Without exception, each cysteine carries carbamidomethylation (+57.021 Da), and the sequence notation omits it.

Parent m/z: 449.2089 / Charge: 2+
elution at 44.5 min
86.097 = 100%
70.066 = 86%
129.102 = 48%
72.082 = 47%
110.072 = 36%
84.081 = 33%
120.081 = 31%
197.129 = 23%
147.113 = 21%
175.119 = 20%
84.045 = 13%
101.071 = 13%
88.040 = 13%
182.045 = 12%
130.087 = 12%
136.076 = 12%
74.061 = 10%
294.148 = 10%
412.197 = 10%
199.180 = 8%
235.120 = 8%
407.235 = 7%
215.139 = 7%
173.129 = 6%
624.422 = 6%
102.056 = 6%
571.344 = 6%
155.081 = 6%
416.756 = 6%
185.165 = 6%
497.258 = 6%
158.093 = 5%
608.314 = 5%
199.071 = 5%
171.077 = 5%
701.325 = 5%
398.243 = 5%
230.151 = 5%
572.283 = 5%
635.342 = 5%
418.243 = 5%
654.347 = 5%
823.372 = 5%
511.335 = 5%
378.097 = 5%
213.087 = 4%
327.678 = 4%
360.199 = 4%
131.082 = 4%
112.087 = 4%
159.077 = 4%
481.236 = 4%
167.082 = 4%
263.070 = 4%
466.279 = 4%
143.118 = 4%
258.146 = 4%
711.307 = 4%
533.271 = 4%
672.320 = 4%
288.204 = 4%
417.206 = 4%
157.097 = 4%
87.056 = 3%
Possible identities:
#1 DM[Oxidation]DIIM[Oxidation]K (98%)
Mods: oxidation on M2 and oxidation on M6 | Explained intensity: 36% | Cleavages seen: 5 of 6 | Organism: Homo sapiens
Identified fragments: 147.113 (y1); 294.148 (y2); 407.235 (y3); 635.342 (y5); 263.070 (b2); 378.097 (b3); 129.102 (y1-H2O); 130.087 (y1-NH3); 230.151 (y2-CH4SO); 571.344 (y5-CH4SO); 199.071 (b2-CH4SO); 88.040 (a1); 417.206 (prec-CH4SO^2); 84.081 (imm. K-NH3); 86.097 (imm. L/I)

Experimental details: Sample organism: Homo sapiens. For digestion, trypsin was used. How were the spectra acquired? On Q Exactive HF, using HCD.